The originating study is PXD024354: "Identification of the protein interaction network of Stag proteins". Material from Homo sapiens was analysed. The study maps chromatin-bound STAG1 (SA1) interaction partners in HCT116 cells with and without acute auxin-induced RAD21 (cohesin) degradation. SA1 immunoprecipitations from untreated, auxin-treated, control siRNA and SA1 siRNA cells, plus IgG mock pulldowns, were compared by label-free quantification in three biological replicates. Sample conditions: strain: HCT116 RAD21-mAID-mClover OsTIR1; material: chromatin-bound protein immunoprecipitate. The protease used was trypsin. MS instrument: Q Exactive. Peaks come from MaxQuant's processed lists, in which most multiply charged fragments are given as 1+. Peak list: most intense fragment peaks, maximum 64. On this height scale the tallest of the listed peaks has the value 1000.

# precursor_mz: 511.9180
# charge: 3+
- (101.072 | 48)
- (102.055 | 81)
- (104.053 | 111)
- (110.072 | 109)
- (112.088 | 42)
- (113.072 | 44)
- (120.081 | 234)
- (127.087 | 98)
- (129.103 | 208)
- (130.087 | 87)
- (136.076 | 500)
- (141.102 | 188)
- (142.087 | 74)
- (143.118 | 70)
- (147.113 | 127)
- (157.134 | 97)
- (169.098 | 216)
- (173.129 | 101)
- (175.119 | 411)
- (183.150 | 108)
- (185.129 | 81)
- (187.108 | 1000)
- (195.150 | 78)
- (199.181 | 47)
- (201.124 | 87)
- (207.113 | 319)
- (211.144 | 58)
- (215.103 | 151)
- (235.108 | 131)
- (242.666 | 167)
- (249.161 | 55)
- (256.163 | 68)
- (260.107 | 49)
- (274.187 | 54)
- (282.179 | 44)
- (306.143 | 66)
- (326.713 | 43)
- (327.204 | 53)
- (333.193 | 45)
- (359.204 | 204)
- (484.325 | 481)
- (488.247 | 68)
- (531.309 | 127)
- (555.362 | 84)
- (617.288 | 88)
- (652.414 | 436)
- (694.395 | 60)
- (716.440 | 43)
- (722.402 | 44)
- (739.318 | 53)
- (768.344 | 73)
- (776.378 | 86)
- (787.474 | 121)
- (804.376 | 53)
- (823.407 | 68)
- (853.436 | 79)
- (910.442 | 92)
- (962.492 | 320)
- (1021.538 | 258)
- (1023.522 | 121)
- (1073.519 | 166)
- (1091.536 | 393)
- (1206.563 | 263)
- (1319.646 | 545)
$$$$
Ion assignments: 102.055 imm. E, 112.088 imm. R-NH3, 175.119 y1, 187.108 a2, 215.103 b2, 359.204 y3, 488.247 y4, 617.288 y5, 776.378 a7, 804.376 b7, 1073.519 y9-H2O, 1091.536 y9, 1206.563 y10, 1319.646 y11
Sequence: DVIDEPIIEEPSR and a sodium ion in place of a proton (+21.982 Da), position not fixed by the fragments
Confidence: 90%
Taxon: Homo sapiens